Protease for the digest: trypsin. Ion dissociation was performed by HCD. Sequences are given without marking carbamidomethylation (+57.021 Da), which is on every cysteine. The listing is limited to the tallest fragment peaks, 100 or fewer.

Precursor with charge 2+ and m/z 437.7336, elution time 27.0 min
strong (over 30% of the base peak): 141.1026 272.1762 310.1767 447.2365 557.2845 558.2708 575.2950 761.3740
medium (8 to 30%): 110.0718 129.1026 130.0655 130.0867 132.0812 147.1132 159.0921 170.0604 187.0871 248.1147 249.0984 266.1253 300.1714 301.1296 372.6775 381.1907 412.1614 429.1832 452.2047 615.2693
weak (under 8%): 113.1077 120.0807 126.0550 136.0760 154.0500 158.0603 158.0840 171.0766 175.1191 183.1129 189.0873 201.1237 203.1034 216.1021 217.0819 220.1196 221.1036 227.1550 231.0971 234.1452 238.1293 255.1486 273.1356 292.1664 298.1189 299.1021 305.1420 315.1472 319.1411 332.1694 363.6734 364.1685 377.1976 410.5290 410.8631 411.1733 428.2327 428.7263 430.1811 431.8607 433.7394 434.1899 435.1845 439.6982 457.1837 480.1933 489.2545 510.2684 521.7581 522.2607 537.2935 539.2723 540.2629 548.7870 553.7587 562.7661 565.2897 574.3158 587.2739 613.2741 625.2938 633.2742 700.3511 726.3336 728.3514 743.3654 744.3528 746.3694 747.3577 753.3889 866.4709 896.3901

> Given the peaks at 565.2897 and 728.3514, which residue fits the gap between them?
Observed difference: 163.0617. Matching residue: tyrosine (Y). Residue mass: 163.0633.

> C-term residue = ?
Lysine (K)

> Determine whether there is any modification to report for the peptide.
No modification to report.

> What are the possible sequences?
#1 LWQHYK: confident

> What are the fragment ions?
761.37: y5; 558.27: y4-NH3; 575.30: y4; 272.18: a2; 447.24: y3; 557.28: y4-H2O; 310.18: y2; 300.17: b2; 159.09: imm W; 452.20: int(WQH); 381.19: y5^2; 301.13: int(HY); 372.68: y5-NH3^2; 129.10: y1-H2O; 266.13: int(QH); 147.11: y1; 110.07: imm H; 615.27: int(WQHY); 130.09: y1-NH3; 273.14: int(HY-CO); 565.29: b4; 744.35: y5-NH3; 428.23: b3; 136.08: imm Y; 292.17: y2-H2O; 315.15: int(WQ); 537.29: a4; 728.35: b5; 238.13: int(QH-CO); 428.73: precursor-H2O^2

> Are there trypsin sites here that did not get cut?
The peptide contains none.

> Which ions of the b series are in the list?
b2, b3, b4 and b5.

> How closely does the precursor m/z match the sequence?
The deviation from the calculated m/z of 437.7321 is +3.3 ppm.

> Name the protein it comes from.
Cyclic nucleotide-gated channel alpha-3 (CNGA3, Q16281), residues 239 to 244; the same sequence is also encoded elsewhere (other genes: 6).